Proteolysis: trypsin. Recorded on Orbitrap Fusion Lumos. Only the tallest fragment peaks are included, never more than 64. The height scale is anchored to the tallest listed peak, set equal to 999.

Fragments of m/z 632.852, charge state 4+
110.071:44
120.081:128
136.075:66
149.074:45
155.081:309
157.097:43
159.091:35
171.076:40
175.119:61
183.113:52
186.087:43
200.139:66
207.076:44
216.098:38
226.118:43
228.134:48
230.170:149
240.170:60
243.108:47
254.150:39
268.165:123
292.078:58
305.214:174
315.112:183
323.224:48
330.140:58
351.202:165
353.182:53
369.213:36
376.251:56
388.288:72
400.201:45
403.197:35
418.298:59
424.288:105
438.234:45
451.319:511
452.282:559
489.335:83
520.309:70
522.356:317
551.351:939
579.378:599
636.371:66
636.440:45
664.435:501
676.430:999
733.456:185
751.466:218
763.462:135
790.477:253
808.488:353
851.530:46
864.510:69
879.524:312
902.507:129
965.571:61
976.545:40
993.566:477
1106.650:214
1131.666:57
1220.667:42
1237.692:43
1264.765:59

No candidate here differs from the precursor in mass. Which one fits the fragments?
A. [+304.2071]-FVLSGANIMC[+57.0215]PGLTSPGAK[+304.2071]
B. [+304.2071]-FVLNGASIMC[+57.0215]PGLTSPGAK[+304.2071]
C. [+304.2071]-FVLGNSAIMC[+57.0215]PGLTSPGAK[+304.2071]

A fits best.

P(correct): 99%
Identified fragments: 120.081: F immonium | 155.081: internal-PG | 186.087: internal-AN | 200.139: internal-NI-CO | 216.098: internal-SGA | 226.118: internal-PGA | 228.134: internal-NI | 243.108: internal-GAN | 268.165: internal-PGL | 292.078: internal-MC[+57.0215] | 305.214: cleaved tag | 315.112: internal-C[+57.0215]PG | 330.140: internal-SGAN | 369.213: internal-PGLT | 424.288: a1 | 451.319: y1 | 452.282: b1 | 522.356: y2 | 551.351: b2 | 579.378: y3 | 636.440: a3 | 664.435: b3 | 676.430: y4 | 733.456: b4-H2O | 751.466: b4 | 763.462: y5 | 790.477: b5-H2O | 808.488: b5 | 851.530: a6 | 864.510: y6 | 879.524: b6 | 965.571: a7 | 976.545: b7-NH3 | 993.566: b7 | 1106.650: b8 | 1131.666: y9 | 1220.667: b9-NH3 | 1237.692: b9